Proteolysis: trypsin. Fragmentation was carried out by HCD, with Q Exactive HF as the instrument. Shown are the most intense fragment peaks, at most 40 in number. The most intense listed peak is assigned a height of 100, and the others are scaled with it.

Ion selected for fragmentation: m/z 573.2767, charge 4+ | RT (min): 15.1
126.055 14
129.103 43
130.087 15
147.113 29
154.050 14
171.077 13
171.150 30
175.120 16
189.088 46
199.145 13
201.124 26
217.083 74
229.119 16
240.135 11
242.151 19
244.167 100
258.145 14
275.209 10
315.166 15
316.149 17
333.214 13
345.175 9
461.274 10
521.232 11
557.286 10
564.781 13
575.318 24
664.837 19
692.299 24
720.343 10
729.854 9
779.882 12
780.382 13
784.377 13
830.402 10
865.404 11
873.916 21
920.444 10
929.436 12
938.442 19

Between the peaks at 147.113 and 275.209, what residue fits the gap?
The residue matching the gap of 128.096 is lysine (K), residue mass 128.095.

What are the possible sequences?
SEVVESTTESQDKENSHQKK
Conf.: 99%
Other candidates: none

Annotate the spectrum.
129.103 -> y1-18, 130.087 -> y1-17, 147.113 -> y1, 189.088 -> a2, 217.083 -> b2, 275.209 -> y2, 316.149 -> b3, 557.286 -> y9^2+, 664.837 -> y11^2+, 720.343 -> y12-18^2+, 779.882 -> y13^2+, 780.382 -> y13^2+ M+1, 830.402 -> y14^2+, 865.404 -> y15-17^2+, 873.916 -> y15^2+, 929.436 -> y16-18^2+, 938.442 -> y16^2+

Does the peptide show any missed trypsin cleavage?
The number of missed sites is 2: after K13 and K19.

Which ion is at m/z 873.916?
The peak at m/z 873.916 belongs to y15^2+, i.e. the last 15 residues (STTESQDKENSHQKK), charge 2+.

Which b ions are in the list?
b2 and b3.

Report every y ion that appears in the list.
y1, y2, y9, y11, y13, y14, y15 and y16.